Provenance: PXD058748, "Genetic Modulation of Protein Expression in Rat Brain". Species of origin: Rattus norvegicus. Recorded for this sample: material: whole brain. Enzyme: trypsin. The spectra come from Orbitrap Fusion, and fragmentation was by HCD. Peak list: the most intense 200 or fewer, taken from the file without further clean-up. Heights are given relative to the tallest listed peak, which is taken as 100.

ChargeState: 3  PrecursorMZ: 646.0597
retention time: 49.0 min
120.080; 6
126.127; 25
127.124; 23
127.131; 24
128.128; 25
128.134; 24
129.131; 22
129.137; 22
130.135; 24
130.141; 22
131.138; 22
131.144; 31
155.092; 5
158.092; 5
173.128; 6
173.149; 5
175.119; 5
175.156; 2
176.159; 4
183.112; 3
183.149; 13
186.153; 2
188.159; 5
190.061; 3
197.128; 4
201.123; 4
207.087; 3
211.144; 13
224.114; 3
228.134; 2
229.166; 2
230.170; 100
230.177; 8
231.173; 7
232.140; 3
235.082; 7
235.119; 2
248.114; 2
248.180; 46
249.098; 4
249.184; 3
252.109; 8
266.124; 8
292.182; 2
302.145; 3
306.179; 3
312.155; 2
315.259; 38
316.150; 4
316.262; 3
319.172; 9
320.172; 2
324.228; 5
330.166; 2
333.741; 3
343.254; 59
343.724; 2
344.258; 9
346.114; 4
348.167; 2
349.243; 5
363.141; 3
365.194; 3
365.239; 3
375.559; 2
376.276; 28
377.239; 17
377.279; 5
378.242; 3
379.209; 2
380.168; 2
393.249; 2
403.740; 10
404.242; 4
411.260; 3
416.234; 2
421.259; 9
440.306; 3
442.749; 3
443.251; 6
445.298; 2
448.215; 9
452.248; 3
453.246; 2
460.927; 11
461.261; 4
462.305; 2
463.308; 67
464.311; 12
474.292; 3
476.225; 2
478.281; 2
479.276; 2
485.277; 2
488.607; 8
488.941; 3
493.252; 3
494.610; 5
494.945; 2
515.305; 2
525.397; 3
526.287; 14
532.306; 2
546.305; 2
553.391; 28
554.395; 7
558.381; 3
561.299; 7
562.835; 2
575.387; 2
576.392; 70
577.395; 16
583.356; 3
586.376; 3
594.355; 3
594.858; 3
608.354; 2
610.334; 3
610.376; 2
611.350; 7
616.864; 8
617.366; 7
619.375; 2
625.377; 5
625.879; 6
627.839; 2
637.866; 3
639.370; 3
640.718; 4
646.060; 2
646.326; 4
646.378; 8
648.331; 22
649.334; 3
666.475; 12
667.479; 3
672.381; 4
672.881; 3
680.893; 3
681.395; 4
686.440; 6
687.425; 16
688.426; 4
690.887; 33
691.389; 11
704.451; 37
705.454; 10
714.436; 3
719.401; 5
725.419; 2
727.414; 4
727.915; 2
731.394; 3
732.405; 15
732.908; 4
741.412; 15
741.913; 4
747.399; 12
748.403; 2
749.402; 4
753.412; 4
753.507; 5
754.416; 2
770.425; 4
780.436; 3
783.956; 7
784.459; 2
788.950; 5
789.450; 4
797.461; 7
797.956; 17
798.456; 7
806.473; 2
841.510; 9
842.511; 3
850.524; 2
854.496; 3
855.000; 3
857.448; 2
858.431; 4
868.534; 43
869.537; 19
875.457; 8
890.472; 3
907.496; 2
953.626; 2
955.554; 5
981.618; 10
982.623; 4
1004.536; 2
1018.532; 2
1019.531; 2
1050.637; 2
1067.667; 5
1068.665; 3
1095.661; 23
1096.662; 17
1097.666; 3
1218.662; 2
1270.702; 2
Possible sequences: {"[TMT6plex]-IPLLSDLNHQISK[TMT6plex]": 0.99}
Mods: a TMT 6/10/11-plex tag on the N-terminus and a TMT 6/10/11-plex tag on K13
Formula: C82[13C]8H152N20[15N]2O24
Bonds covered: 12 of 12
From protein: Peroxiredoxin-4 (Prdx4, Q9Z0V5)
Taxon: Rattus norvegicus
Precursor neutral mass: 1935.157 Da
Order not shown by the fragments: none
Ions assigned: 376.28 y1, 463.31 y2, 576.39 y3, 704.45 y4, 841.51 y5, 421.26 y5++, 955.55 y6, 478.28 y6++, 1270.70 y9, 797.46 y12++, 343.25 b1, 440.31 b2, 553.39 b3, 666.48 b4, 753.51 b5, 868.53 b6, 981.62 b7, 1095.66 b8, 616.86 b9++, 680.89 b10++, 445.30 y2-H2O, 558.38 y3-H2O, 686.44 y4-H2O, 687.43 y4-NH3, 343.72 y4-H2O++, 788.95 y12-NH3++, 850.52 b6-H2O, 608.35 b9-NH3++, 672.38 b10-NH3++, 315.26 a1, 525.40 a3, 953.63 a7, 1067.67 a8, 646.06 parent+++, 173.13 internal LS-CO, 183.11 internal LS-H2O, 183.15 internal PL-CO, 201.12 internal LS, 211.14 internal PL, 224.11 internal NH-CO, 228.13 internal LN, 252.11 internal NH, 266.12 internal HQ, 316.15 internal LSD, 324.23 internal PLL, 365.19 internal LNH, 379.21 internal HQI, 380.17 internal NHQ, 411.26 internal PLLS, 493.25 internal LNHQ, 526.29 internal PLLSD, 639.37 internal PLLSDL, 230.17 whole tag, 126.13 reporter, 127.12 reporter, 127.13 reporter, 128.13 reporter, 128.13 reporter, 129.13 reporter, 129.14 reporter, 130.14 reporter, 130.14 reporter, 131.14 reporter, 131.14 reporter, 231.17 whole tag M+1, 316.26 a1 M+1, 344.26 b1 M+1, 377.28 y1 M+1, 464.31 y2 M+1, 554.40 b3 M+1, 577.40 y3 M+1, 617.37 b9++ M+1, 667.48 b4 M+1, 672.88 b10-NH3++ M+1, 681.40 b10++ M+1, 688.43 y4-NH3 M+1, 705.45 y4 M+1, 789.45 y12-NH3++ M+1, 842.51 y5 M+1, 869.54 b6 M+1, 982.62 b7 M+1, 1068.67 a8 M+1, 1096.66 b8 M+1, 1097.67 b8 M+2